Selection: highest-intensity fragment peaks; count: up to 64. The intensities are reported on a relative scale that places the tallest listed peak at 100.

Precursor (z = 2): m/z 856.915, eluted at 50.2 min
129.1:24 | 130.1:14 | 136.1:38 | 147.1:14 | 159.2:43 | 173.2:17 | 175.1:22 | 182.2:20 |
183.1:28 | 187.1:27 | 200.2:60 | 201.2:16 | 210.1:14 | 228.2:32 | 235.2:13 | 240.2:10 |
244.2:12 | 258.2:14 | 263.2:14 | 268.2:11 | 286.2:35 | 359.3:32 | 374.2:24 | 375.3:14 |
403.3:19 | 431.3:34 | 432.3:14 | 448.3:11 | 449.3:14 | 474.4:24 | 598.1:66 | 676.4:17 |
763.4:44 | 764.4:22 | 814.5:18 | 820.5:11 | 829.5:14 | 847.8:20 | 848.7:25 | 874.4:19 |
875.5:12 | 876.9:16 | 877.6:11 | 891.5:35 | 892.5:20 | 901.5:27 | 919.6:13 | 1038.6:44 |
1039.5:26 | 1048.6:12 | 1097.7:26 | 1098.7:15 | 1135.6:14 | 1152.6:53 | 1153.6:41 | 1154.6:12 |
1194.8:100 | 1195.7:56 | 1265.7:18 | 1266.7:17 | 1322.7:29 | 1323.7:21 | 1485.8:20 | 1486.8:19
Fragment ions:
y1 +R 175.1
y3 +AI 359.3
y4 +D 474.4
y6 +SD 676.4
y7 +S 763.4
y8 +Q 891.5
y9 +F 1038.6
y10 +N 1152.6
y11 +L 1265.7
y12 +G 1322.7
y13 +Y 1485.8
b2 +QV 228.2
b4 +YG 448.3
y10-NH3 1135.6
b2-H2O 210.1
b3-NH3 374.2
b4-NH3 431.3
a2 200.2
prec-H2O^2 847.8
imm Y 136.1
y7 iso1 764.4
y8 iso1 892.5
y9 iso1 1039.5
y10 iso1 1153.6
y11 iso1 1266.7
y12 iso1 1323.7
y13 iso1 1486.8
Proposed peptides:
1. QVYGLNFQSSDDAIR	99%
Formula: C74H113N21O26
Theoretical neutral mass: 1711.8166 Da
Share of listed intensity explained: 48%
Cleavages seen: 11 of 14
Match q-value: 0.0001
Source protein: WH1 domain-containing protein (A0A913Y6Y7)
Organism: Exaiptasia diaphana
Order not fixed by the main ion series: Q1-V2, S10-D11, A13-I14

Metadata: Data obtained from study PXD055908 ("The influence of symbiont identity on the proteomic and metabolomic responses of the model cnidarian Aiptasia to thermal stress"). Sample origin: Exaiptasia diaphana. Sample conditions: material: host tissue fraction (symbionts removed). The digesting enzyme was trypsin. Run on Orbitrap Fusion Lumos, fragmented with HCD. Low-resolution MS/MS; allow 0.5 m/z on fragment masses.